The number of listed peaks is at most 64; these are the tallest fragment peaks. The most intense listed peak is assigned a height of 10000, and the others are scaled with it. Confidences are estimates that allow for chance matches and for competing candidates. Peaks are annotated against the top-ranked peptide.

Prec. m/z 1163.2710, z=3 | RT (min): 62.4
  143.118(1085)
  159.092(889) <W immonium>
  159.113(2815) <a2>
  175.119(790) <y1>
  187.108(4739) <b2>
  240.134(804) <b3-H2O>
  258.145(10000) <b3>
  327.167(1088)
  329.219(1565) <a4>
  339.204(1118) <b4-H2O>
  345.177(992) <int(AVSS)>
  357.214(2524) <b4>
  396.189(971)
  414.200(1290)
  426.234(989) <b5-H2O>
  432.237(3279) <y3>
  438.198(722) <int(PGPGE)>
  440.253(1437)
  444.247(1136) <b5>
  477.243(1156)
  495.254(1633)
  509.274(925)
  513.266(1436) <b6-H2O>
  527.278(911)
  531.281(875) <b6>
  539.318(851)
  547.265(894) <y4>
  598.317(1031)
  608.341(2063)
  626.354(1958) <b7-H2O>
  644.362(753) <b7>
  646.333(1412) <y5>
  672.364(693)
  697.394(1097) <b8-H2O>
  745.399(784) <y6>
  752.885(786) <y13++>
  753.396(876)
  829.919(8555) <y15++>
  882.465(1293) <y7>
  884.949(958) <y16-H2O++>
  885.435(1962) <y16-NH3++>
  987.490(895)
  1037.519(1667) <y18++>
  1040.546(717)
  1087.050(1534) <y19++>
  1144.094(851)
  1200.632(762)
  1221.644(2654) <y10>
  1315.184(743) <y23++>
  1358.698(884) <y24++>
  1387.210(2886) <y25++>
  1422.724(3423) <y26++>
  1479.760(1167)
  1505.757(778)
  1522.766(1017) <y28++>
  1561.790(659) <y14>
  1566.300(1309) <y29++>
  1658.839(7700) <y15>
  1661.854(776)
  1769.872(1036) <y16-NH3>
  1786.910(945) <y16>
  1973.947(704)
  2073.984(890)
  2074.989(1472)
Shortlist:
1. SVAVSSIAGSTELLVTWQPGPGEPLEHVVDWAR [99%]
Error: +3.7 ppm
Backbone bonds with an ion: 22 of 32
From protein: Interleukin-27 receptor subunit alpha (IL27RA, Q6UWB1)
Position in protein: 325-357
Observed mass: 3486.791 Da
Residues whose order the peaks leave open: S1-V2, T11-L14, T16-W17, P21-E23, P24-E26, W31-A32

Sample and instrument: Sample from Homo sapiens. Digest: trypsin. The peptide ions were fragmented by HCD.